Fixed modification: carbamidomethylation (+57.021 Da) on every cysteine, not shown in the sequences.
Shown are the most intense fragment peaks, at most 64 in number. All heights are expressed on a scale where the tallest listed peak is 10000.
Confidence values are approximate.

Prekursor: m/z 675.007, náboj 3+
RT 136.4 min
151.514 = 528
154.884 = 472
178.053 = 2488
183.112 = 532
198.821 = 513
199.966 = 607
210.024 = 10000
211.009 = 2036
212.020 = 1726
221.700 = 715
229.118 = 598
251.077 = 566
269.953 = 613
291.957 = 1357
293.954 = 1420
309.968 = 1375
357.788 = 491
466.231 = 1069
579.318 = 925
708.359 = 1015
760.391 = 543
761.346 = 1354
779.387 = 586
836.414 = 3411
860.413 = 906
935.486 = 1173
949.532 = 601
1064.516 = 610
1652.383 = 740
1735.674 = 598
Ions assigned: y4 (466.231), y5 (579.318), y6 (708.359), y7 (779.387), y8 (836.414), y9 (935.486), y10 (1064.516), y15++ (760.391), b7 (761.346), b8 (860.413)
Putative peptide: INFEEGAVVEVGAELSTMK
How sure: 99%
Share of listed intensity explained: 29%
Cleavages seen: 10 of 18
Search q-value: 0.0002
Observed mass: 2021.999 Da
Order not shown by the fragments: I1-E4, E5-A7, S16-K19

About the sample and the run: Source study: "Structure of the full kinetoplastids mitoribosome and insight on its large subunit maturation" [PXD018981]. Species in the dataset: Leishmania tarentolae and Trypanosoma cruzi cruzi. Proteins precipitated in cold ammonium acetate/methanol, digested with trypsin, analysed by nanoLC-MS/MS on a Q Exactive Plus with EASY-nanoLC 1000, label-free. Digest: trypsin.